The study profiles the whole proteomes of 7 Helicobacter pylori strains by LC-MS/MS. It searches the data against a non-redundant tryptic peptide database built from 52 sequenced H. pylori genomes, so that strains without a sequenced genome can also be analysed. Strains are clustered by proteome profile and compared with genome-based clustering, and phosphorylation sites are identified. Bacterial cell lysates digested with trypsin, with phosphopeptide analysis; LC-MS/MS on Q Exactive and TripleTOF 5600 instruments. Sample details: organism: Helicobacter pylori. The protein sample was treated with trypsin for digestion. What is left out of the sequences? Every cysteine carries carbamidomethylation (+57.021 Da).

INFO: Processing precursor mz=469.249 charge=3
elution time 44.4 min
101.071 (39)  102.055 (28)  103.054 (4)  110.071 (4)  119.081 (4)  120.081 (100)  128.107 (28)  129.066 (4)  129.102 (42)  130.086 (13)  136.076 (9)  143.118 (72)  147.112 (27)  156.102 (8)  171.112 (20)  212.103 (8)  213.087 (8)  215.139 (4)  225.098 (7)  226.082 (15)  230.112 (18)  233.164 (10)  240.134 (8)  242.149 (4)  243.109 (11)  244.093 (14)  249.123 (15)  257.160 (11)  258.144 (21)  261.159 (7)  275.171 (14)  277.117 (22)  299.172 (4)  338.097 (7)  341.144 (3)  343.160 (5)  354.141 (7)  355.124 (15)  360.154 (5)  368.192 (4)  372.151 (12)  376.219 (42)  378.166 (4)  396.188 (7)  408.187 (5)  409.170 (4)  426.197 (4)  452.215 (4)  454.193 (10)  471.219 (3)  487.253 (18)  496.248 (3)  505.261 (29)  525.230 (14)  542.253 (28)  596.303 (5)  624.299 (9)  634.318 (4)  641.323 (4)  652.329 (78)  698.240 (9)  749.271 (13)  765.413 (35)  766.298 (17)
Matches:
1) GLQNEVIFETQK (secure)
Elemental formula: C62H100N16O21; Monoisotopic mass: 1404.7249 Da; Share of listed intensity explained: 81%; Bond coverage: 9 of 11; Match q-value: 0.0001; Organism: Helicobacter pylori
Assignments:
101.071 (39)[imm Q]  102.055 (28)[imm E]  103.054 (4)[unassigned]  110.071 (4)[unassigned]  119.081 (4)[unassigned]  120.081 (100)[imm F]  128.107 (28)[unassigned]  129.066 (4)[unassigned]  129.102 (42)[y1-H2O]  130.086 (13)[y1-NH3]  136.076 (9)[unassigned]  143.118 (72)[a2]  147.112 (27)[y1]  156.102 (8)[unassigned]  171.112 (20)[b2]  212.103 (8)[int(TQ-H2O)]  213.087 (8)[unassigned]  215.139 (4)[unassigned]  225.098 (7)[unassigned]  226.082 (15)[int(NE-H2O)]  230.112 (18)[int(TQ)]  233.164 (10)[int(IF-CO)]  240.134 (8)[unassigned]  242.149 (4)[int(LQ)]  243.109 (11)[int(QN)]  244.093 (14)[int(NE)]  249.123 (15)[int(FE-CO)]  257.160 (11)[y2-H2O]  258.144 (21)[y2-NH3]  261.159 (7)[int(IF)]  275.171 (14)[y2]  277.117 (22)[int(FE)]  299.172 (4)[b3]  338.097 (7)[unassigned]  341.144 (3)[unassigned]  343.160 (5)[int(NEV)]  354.141 (7)[int(QNE-H2O)]  355.124 (15)[unassigned]  360.154 (5)[int(FET-H2O)]  368.192 (4)[unassigned]  372.151 (12)[int(QNE)]  376.219 (42)[y3]  378.166 (4)[int(FET)]  396.188 (7)[b4-NH3]  408.187 (5)[unassigned]  409.170 (4)[unassigned]  426.197 (4)[unassigned]  452.215 (4)[unassigned]  454.193 (10)[unassigned]  471.219 (3)[int(QNEV)]  487.253 (18)[y4-H2O]  496.248 (3)[unassigned]  505.261 (29)[y4]  525.230 (14)[b5-NH3]  542.253 (28)[b5]  596.303 (5)[unassigned]  624.299 (9)[b6-NH3]  634.318 (4)[y5-H2O]  641.323 (4)[b6]  652.329 (78)[y5]  698.240 (9)[unassigned]  749.271 (13)[unassigned]  765.413 (35)[y6]  766.298 (17)[unassigned]